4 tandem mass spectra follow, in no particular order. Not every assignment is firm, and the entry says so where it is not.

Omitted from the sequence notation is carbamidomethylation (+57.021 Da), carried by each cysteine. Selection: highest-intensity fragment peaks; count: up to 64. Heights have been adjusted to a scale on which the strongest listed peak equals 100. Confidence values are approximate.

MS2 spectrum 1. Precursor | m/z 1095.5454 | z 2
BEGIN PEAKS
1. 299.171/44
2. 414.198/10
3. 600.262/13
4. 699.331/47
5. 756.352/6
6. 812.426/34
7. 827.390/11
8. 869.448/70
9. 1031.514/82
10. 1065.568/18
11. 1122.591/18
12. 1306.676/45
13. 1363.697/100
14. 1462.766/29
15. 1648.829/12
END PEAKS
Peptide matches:
  GAP[Oxidation]GKDGEVGPSGPVGPP[Oxidation]GLAGER | 35%
  anything else | 65%
Assigned peaks: 812.426: y8, 869.448: y9, 1065.568: y11, 1122.591: y12, 1306.676: y14, 1363.697: y15, 1462.766: y16, 1648.829: y18, 1031.514: y22^2, 827.390: b9, 299.171: P[Oxidation]GK internal, 414.198: P[Oxidation]GKD internal, 600.262: P[Oxidation]GKDGE internal

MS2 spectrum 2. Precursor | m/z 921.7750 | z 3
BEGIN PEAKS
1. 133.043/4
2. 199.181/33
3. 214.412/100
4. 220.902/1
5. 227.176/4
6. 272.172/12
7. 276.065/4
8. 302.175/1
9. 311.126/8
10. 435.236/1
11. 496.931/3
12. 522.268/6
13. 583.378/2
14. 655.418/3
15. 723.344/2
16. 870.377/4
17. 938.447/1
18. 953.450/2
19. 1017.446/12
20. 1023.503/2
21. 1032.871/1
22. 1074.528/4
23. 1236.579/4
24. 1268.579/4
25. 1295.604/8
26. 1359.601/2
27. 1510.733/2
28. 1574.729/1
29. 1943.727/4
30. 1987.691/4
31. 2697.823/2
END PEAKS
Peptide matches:
  IICDNTGITTVSKN[Deamidated]NIFM[Oxidation]SNSYPR at M+1 | 90%
Mods: deamidation on N14 and oxidation on M18 | Monoisotopic mass: 2761.3051 Da | Cleavages seen: 11 of 23
Assigned peaks: 272.172: y2, 435.236: y3, 522.268: y4, 723.344: y6, 870.377: y7, 1017.446: y8, 1359.601: y11, 1574.729: y13, 938.447: y16^2, 1023.503: y18^2, 1268.579: y22^2, 227.176: b2, 953.450: y8-CH4SO, 1295.604: y11-CH4SO, 1510.733: y13-CH4SO, 1236.579: y22-CH4SO^2, 199.181: a2, 133.043: immonium C(cam)

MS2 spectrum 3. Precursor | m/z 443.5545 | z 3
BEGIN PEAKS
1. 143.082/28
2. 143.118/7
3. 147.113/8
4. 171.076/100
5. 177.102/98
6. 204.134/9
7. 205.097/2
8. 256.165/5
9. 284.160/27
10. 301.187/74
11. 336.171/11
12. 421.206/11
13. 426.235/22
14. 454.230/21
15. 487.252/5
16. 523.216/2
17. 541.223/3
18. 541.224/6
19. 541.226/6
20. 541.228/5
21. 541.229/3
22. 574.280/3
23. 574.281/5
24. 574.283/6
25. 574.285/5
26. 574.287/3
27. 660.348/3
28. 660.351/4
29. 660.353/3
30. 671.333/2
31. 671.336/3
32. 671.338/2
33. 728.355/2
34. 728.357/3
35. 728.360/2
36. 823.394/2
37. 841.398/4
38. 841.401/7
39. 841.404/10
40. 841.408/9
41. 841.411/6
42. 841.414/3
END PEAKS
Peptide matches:
  GFP[Oxidation]GLP[Oxidation]GPSGEPGK | 70%
  anything else | 30%
Assigned peaks: 147.113: y1, 204.134: y2, 301.187: y3, 487.252: y5, 574.283: y6, 671.336: y7, 336.171: y7^2, 728.357: y8, 841.404: y9, 421.206: y9^2, 205.097: b2, 284.160: y3-NH3, 823.394: y9-H2O, 177.102: a2, 143.082: P[Oxidation]G-CO internal, 171.076: P[Oxidation]G internal, 454.230: P[Oxidation]GLP[Oxidation]G internal, 541.226: P[Oxidation]GPSGE internal

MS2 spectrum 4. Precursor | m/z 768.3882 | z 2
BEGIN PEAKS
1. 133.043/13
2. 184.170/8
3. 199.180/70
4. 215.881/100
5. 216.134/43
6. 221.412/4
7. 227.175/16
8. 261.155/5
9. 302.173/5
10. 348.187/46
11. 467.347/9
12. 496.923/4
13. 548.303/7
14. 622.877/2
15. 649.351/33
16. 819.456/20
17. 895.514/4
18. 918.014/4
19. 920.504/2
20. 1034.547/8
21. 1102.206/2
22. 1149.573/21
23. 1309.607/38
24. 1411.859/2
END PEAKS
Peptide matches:
  IICDNTGITTVSKN | 99%
Mods: only the fixed ones | Monoisotopic mass: 1534.7661 Da | Cleavages seen: 9 of 13
Assigned peaks: 261.155: y2, 348.187: y3, 548.303: y5, 649.351: y6, 819.456: y8, 920.504: y9, 1034.547: y10, 1149.573: y11, 1309.607: y12, 227.175: b2, 199.180: a2, 216.134: SK internal, 302.173: TTV internal, 133.043: immonium C(cam)

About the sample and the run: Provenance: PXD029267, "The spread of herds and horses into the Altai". The sample was sourced from Homo sapiens. Ancient human dental calculus from Bronze and Iron Age burials was analysed by shotgun proteomics to detect dietary (dairy) proteins and their animal sources over time. Samples span the Early Bronze Age to the Late Iron Age, and some individuals were extracted twice with different protocols. The proteins were cleaved with trypsin. For these measurements the instrument was Q Exactive HF.